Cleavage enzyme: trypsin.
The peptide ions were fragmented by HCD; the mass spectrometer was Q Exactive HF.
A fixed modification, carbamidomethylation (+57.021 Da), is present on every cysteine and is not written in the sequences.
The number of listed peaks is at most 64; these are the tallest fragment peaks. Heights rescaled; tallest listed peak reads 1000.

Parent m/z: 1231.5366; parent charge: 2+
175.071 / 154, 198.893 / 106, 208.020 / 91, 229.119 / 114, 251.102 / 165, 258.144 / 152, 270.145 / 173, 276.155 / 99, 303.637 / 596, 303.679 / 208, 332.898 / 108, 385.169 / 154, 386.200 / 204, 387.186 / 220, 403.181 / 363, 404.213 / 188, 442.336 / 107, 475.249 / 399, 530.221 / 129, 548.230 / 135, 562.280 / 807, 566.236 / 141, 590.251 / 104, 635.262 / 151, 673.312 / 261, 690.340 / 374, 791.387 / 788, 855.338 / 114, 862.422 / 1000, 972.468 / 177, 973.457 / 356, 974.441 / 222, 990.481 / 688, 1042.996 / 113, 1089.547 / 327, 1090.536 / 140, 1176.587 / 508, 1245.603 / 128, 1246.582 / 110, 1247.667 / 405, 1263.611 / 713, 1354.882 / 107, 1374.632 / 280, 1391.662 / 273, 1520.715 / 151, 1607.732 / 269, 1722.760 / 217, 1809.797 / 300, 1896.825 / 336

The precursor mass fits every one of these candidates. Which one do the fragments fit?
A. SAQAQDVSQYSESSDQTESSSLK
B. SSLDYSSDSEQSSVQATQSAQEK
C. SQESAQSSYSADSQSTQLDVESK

Pick B, SSLDYSSDSEQSSVQATQSAQEK. Count the b and y ions that match: 0 for A, 21 for B and 0 for C.

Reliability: 0.99
Peaks accounted for: 862.422 y8, 562.280 y5, 791.387 y7, 1263.611 y12, 990.481 y9, 1176.587 y11, 475.249 y4, 690.340 y6, 403.181 b4, 973.457 y9-NH3, 1896.825 y18, 1089.547 y10, 1809.797 y17, 1374.632 y13-NH3, 1391.662 y13, 1607.732 y15, 673.312 y6-NH3, 387.186 y3-NH3, 1722.760 y16, 386.200 y3-H2O, 404.213 y3, 972.468 y9-H2O, 270.145 b3-H2O, 251.102 int. YS, 175.071 b2, 385.169 b4-H2O, 258.144 y2-H2O, 1520.715 y14, 635.262 b6-H2O, 566.236 b5, 548.230 b5-H2O, 1245.603 y12-H2O, 229.119 int. LD, 855.338 b8, 1246.582 y12-NH3, 276.155 y2